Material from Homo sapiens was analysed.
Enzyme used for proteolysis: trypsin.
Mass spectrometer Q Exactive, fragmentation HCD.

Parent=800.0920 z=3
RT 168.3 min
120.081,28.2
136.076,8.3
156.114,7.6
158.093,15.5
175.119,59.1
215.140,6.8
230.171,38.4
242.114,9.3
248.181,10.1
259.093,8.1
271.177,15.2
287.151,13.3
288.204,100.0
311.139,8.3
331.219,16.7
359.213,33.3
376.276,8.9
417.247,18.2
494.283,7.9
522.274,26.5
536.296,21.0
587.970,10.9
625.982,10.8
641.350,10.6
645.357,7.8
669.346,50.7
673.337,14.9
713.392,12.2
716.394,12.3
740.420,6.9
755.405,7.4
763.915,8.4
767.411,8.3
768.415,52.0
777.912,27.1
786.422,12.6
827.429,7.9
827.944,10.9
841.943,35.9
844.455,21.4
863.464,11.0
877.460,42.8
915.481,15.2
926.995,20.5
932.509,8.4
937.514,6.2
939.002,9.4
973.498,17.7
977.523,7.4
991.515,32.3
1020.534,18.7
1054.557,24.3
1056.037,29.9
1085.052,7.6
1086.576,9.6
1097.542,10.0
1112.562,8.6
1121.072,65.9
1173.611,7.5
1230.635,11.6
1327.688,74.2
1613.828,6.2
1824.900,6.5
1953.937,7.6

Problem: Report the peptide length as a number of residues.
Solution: 18 amino acid residues.

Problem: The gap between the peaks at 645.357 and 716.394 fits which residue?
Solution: The gap amounts to 71.037; the matching residue is alanine (A) at residue mass 71.037.

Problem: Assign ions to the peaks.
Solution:
m/z 120.081: imm. F
m/z 136.076: imm. Y
m/z 158.093: y1-NH3
m/z 175.119: y1
m/z 230.171: tag ion
m/z 242.114: internal-PGS
m/z 259.093: internal-EE
m/z 271.177: y2-NH3
m/z 288.204: y2
m/z 311.139: internal-YF
m/z 331.219: a1
m/z 359.213: b1
m/z 417.247: y3
m/z 494.283: a2
m/z 522.274: b2
m/z 536.296: b6++
m/z 641.350: a3
m/z 645.357: y5
m/z 669.346: b3
m/z 713.392: b10++
m/z 716.394: y6
m/z 740.420: a4
m/z 768.415: b4
m/z 777.912: b11++
m/z 827.429: y7-NH3
m/z 841.943: b12++
m/z 844.455: y7
m/z 877.460: b13++
m/z 915.481: b5
m/z 926.995: b14++
m/z 939.002: y16++
m/z 973.498: y8
m/z 991.515: b15++
m/z 1020.534: y17++
m/z 1054.557: b6-NH3
m/z 1056.037: b16++
m/z 1086.576: y9
m/z 1173.611: y10
m/z 1230.635: y11
m/z 1327.688: y12
m/z 1613.828: y14-NH3

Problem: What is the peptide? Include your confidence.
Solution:
1) [+229.1629]-EYFVFRPGSIEQAVEEIR (high)